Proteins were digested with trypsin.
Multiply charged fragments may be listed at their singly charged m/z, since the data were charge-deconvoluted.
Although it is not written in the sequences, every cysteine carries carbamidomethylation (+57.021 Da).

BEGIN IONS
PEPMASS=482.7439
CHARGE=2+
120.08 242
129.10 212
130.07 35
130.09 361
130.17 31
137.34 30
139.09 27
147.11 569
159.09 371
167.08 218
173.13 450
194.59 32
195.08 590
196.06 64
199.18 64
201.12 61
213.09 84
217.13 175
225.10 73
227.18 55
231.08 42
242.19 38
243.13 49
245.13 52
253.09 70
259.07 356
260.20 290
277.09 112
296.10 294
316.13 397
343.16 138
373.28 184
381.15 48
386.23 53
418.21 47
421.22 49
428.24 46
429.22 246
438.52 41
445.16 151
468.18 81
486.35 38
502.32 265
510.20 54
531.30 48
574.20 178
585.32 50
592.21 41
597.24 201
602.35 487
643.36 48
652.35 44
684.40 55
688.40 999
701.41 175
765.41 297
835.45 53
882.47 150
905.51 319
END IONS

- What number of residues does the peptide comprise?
  Residues: 7.

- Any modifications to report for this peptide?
  Yes; oxidation on M2.

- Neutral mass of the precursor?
  The calculation (m/z − 1.00728) × 2 returns 963.473 Da.

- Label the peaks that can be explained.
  {"129.10": "y1-H2O", "130.09": "y1-NH3", "147.11": "y1", "159.09": "Imm-W", "213.09": "b2-CH4SO", "242.19": "y2-H2O", "259.07": "b2-H2O", "260.20": "y2", "277.09": "b2", "373.28": "y3", "445.16": "b3-H2O", "502.32": "y4", "574.20": "b4-H2O", "592.21": "b4", "688.40": "y5"}

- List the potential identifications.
  EM[+15.9949]WEIIK [high, 99%]

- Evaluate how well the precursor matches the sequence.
  Calculated m/z: 482.7441; error: -0.3 ppm.

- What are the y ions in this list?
  y1, y2, y3, y4 and y5.

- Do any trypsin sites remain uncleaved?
  Zero missed sites.